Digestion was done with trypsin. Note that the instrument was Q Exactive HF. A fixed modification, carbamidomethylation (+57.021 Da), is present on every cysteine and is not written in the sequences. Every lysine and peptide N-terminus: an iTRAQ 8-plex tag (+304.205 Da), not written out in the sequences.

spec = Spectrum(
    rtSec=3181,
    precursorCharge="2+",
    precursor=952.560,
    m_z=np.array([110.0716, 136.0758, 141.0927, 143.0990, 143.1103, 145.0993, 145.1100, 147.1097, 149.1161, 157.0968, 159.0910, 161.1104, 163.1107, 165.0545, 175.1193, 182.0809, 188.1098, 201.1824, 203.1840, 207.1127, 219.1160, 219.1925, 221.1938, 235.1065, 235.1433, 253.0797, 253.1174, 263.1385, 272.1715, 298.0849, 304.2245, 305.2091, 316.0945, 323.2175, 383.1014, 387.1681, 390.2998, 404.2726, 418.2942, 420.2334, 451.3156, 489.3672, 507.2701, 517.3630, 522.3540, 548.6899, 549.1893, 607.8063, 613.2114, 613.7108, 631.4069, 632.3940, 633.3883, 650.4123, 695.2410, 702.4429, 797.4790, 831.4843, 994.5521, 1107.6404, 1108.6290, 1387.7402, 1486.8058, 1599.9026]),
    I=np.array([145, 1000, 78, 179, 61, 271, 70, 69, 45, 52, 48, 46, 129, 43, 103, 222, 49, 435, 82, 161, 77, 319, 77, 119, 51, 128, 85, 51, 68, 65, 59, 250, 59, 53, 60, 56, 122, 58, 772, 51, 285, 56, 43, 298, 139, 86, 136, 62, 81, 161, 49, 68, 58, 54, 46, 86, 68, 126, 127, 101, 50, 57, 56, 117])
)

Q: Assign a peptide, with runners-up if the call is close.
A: LVGGAEYLFQAK (0.99)

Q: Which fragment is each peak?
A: 136.0758 = imm(Y) | 157.0968 = internal-VG | 305.2091 = tag ion | 390.2998 = a1 | 418.2942 = b1 | 451.3156 = y1 | 489.3672 = a2 | 517.3630 = b2 | 522.3540 = y2 | 631.4069 = b4 | 633.3883 = y3-NH3 | 650.4123 = y3 | 702.4429 = b5 | 797.4790 = y4 | 831.4843 = b6 | 994.5521 = b7 | 1107.6404 = b8 | 1387.7402 = y10 | 1486.8058 = y11

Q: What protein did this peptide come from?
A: Spectrin beta chain (C7M84_024728, A0A423U089), residues 2401 to 2412.